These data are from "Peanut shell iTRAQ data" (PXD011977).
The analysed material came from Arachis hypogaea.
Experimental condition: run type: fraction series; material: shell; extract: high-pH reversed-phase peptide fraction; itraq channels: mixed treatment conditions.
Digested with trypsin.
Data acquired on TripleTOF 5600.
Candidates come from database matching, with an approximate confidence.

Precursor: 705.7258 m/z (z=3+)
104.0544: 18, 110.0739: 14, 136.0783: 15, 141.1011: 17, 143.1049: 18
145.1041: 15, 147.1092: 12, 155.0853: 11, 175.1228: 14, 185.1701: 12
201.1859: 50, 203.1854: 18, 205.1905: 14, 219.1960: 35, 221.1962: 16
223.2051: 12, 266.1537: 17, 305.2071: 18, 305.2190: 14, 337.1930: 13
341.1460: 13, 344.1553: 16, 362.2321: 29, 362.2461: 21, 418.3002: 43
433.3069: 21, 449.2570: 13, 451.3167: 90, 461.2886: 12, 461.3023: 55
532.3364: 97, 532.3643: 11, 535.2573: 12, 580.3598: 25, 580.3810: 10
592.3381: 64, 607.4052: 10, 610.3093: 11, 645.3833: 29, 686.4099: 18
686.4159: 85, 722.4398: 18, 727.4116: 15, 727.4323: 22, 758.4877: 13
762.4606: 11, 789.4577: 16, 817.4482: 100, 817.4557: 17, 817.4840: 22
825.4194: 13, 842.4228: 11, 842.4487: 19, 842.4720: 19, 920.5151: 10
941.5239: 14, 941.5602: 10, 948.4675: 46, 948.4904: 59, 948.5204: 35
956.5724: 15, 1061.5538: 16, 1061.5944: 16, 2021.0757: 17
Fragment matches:
ion	m/z
y(1) +K(+304.21)	451.3167
y(2) +E	580.3598
y(3) +F	727.4323
y(4) +D	842.4487
y(5) +V	941.5239
b(1) +(+304.21)-L	418.3002
b(2) +N	532.3364
b(4) +PG	686.4159
b(5) +M	817.4557
b(6) +M	948.4904
b(7) +L	1061.5944
y(1)-H2O	433.3069
y(4)-NH3	825.4194
a(5)	789.4577
Imm-M	104.0544
Putative IDs:
1. (+304.21)-LNPGMMLLVDFEK(+304.21) - secure
Formula: C82[13C]14H159N21[15N]2O25S2 | Monoisotopic mass: 2114.1729 Da | Precursor mass error: -8.2 ppm | Intensity explained: 35% | Bond coverage: 11 of 12 | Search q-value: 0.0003 | Order not fixed by the main ion series: P3-G4